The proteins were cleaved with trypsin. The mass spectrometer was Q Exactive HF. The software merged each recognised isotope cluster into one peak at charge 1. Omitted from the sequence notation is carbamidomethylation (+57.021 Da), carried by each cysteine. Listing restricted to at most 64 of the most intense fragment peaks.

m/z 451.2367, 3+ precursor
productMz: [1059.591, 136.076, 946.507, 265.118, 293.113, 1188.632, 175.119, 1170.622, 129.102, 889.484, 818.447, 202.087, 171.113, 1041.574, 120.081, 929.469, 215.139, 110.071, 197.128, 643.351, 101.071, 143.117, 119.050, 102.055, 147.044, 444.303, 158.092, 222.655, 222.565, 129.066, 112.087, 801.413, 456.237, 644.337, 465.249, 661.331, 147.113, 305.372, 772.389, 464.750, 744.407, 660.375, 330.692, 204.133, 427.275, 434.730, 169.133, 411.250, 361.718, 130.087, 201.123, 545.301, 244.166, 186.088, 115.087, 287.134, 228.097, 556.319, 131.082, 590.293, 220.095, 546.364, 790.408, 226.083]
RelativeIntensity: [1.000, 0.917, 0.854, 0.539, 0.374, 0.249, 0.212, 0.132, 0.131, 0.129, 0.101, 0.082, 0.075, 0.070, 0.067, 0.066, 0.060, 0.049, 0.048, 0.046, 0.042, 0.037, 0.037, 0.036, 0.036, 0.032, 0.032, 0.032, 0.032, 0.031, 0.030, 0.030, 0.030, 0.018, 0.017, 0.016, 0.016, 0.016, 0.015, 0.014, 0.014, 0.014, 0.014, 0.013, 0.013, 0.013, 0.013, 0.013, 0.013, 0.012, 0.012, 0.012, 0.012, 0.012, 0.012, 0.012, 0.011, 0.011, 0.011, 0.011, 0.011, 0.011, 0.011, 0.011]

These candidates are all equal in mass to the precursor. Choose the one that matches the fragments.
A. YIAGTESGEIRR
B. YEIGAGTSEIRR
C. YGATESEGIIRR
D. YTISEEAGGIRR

B
b and y ions with a match: 4 for A, 11 for B, 4 for C and 5 for D.

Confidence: 99%
Marked peaks: internal GA-CO (101.071); E immonium (102.055); R-NH3 immonium (112.087); internal GA (129.066); Y immonium (136.076); internal IG-CO (143.117); y1-NH3 (158.092); internal IG (171.113); y1 (175.119); internal GAG (186.088); y3++ (222.655); a2 (265.118); internal GAGT (287.134); b2 (293.113); y5++ (330.692); y3-NH3 (427.275); y3 (444.303); y9-H2O++ (464.750); y4-NH3 (556.319); y5-NH3 (643.351); y5 (660.375); y7-NH3 (801.413); y7 (818.447); y8 (889.484); y9 (946.507); y10-H2O (1041.574); y10 (1059.591); y11-H2O (1170.622); y11 (1188.632)